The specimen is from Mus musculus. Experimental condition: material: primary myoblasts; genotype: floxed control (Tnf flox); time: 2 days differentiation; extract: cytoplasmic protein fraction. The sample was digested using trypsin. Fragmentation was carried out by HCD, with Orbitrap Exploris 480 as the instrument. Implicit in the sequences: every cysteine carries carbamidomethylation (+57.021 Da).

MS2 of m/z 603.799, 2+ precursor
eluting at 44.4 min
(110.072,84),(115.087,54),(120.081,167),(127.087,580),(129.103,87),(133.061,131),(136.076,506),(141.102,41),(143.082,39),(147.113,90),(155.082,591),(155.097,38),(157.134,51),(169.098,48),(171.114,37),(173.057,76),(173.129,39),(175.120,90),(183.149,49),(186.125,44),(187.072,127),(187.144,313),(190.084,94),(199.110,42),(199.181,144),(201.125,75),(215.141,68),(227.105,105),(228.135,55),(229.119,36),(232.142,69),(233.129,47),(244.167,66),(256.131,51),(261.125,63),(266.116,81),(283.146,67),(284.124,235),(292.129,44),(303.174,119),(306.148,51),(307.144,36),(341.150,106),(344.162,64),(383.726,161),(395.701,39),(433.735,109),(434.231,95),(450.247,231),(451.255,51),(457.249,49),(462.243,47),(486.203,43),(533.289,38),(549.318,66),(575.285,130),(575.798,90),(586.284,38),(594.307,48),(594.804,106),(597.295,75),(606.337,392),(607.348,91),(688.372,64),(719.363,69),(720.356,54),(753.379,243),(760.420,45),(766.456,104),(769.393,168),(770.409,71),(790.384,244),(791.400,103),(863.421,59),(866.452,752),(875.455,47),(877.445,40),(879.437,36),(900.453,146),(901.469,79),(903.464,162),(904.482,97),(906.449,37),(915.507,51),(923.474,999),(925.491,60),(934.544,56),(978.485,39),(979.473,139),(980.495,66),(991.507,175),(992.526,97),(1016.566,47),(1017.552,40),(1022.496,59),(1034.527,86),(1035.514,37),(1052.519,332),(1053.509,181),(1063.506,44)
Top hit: GPEGPYGVFAGR (secure)
Formula: C55H79N15O16; Theoretical neutral mass: 1205.5829 Da; Explained intensity: 53%; Backbone bonds with an ion: 11 of 11; Taxon: Mus musculus; Cleavage: one end was not made by the enzyme
Fragment matches:
mz,ion
175.120,y1 +R
232.142,y2 +G
303.174,y3 +A
450.247,y4 +F
549.318,y5 +V
606.337,y6 +G
769.393,y7 +Y
866.452,y8 +P
433.735,y8²⁺
923.474,y9 +G
462.243,y9²⁺
1052.519,y10 +E
575.285,y11²⁺ +P
155.082,b2 +GP
284.124,b3 +E
341.150,b4 +G
906.449,y9-NH3
266.116,b3-H2O
127.087,a2
256.131,a3
594.804,parent-H2O²⁺
187.072,internal-EG
199.110,internal-PE-CO
227.105,internal-PE
233.129,internal-PY-CO
261.125,internal-PY
120.081,Imm-F
136.076,Imm-Y